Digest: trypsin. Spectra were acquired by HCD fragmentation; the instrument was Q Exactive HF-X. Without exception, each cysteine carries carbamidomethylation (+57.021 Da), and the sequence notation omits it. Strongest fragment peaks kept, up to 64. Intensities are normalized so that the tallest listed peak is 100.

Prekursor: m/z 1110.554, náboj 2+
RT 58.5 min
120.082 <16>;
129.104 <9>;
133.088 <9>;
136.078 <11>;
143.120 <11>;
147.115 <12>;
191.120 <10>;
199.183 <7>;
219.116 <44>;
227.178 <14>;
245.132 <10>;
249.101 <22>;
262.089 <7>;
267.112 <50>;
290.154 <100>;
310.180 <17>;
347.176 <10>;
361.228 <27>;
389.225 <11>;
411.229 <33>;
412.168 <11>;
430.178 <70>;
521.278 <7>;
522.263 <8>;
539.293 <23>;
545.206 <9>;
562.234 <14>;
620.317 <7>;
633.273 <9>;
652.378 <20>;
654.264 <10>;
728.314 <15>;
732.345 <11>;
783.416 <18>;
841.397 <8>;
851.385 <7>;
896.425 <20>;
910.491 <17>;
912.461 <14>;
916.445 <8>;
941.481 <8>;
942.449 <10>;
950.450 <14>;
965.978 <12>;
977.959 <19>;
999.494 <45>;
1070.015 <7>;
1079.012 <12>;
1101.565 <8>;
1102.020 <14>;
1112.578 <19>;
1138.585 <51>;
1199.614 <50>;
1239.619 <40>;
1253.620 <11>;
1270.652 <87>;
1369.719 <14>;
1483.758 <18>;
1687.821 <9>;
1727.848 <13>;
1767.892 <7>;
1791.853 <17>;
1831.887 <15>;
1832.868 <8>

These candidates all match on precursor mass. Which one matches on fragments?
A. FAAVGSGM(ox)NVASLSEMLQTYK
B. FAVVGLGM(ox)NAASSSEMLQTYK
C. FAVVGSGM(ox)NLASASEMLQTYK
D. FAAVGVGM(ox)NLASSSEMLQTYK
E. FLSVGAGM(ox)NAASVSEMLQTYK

Chosen: A (FAAVGSGM(ox)NVASLSEMLQTYK).

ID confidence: 99%
Peak assignments:
immonium F: 120.082
y1-18: 129.104
immonium Y: 136.078
y1: 147.115
a2: 191.120
b2: 219.116
int. M(ox)N: 262.089
b3: 290.154
y2: 310.180
a4: 361.228
b4: 389.225
y3: 411.229
y4-18: 521.278
y4-17: 522.263
y4: 539.293
y5: 652.378
y6: 783.416
b9: 851.385
y7: 912.461
y17(2+): 916.445
b10: 950.450
y18(2+): 965.978
y8: 999.494
y9: 1112.578
y10: 1199.614
y11-17: 1253.620
y11: 1270.652
y12: 1369.719
y13: 1483.758
y15: 1687.821
y17-64: 1767.892
b18-18: 1791.853
y17: 1831.887